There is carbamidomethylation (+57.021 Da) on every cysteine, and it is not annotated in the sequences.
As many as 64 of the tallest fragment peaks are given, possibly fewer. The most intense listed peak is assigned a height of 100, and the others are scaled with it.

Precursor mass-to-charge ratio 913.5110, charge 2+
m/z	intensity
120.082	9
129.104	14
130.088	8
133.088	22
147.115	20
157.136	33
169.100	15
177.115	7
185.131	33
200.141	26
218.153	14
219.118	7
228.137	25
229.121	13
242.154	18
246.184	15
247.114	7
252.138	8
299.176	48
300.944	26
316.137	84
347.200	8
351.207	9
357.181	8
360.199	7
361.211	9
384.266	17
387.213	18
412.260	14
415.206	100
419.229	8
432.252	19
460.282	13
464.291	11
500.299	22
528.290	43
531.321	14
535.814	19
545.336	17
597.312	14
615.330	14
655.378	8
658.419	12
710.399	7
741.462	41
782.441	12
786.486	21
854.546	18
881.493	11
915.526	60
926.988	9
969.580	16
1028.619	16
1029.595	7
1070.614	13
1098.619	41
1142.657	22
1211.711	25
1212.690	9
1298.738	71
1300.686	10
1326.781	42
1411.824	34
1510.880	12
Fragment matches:
mz,ion
147.12,y1 +K
218.15,y2 +A
347.20,y3 +E
460.28,y4 +L
531.32,y5 +A
741.46,y7 +PI
854.55,y8 +L
969.58,y9 +D
1098.62,y10 +E
1211.71,y11 +I
1298.74,y12 +S
1411.82,y13 +I
1510.88,y14 +V
169.10,b2 +PA
316.14,b3 +M(ox)
415.21,b4 +V
528.29,b5 +I
615.33,b6 +S
129.10,y1-H2O
130.09,y1-NH3
200.14,y2-H2O
252.14,b3-CH4SO
351.21,b4-CH4SO
464.29,b5-CH4SO
597.31,b6-H2O
710.40,b7-H2O
387.21,a4
500.30,a5
157.14,int IA-CO
185.13,int IA
219.12,int M(ox)V-CO
229.12,int DL
247.11,int M(ox)V
360.20,int M(ox)VI
What it could be:
* PAM(ox)VISIEDLPIALEAK (secure, 99%)
PTMs: oxidation on M3 | Share of listed intensity explained: 61% | Backbone bonds with an ion: 14 of 16 | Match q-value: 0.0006 | Neutral mass: 1825.007 Da | Order not shown by the fragments: P1-A2, P11-I12

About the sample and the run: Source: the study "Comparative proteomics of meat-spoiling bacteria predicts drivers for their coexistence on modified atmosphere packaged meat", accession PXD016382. The sample: material: bacterial cells; medium: meat simulation medium; time: exponential growth phase. Proteins were cut into peptides with trypsin. The peptide ions were fragmented by HCD; the mass spectrometer was Q Exactive HF-X.